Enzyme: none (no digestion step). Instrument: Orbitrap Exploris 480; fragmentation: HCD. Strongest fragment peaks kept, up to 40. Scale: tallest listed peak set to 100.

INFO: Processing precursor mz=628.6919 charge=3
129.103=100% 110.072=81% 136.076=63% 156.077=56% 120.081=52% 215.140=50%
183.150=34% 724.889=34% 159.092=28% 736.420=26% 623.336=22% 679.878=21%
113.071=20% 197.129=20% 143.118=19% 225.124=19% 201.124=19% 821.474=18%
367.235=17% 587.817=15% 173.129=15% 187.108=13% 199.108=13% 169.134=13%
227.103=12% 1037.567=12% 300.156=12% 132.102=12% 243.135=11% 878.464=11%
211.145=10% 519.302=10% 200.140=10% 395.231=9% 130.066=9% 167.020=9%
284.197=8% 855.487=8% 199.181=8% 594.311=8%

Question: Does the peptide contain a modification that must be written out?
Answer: Modifications to report: none.

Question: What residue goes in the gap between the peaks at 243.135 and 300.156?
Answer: With a residue mass of 57.021, glycine (G) matches the gap of 57.021.

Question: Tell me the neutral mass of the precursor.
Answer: Computed: 1883.054 Da. Method: (m/z − 1.00728) × 3.

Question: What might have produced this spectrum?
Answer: {"ELGIILAHTNLRLFHH": "99%"}

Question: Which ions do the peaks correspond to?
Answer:
* 156.077 = y1
* 1037.567 = y8
* 587.817 = y9(2+)
* 623.336 = y10(2+)
* 679.878 = y11(2+)
* 736.420 = y12(2+)
* 821.474 = y14(2+)
* 243.135 = b2
* 300.156 = b3
* 225.124 = b2-H2O
* 395.231 = b4-H2O
* 215.140 = a2
* 284.197 = int LGI
* 110.072 = immonium H
* 120.081 = immonium F

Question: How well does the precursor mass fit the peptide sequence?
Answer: Since the calculated m/z is 628.6916, the error works out to +0.5 ppm.

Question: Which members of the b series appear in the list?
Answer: b2 and b3.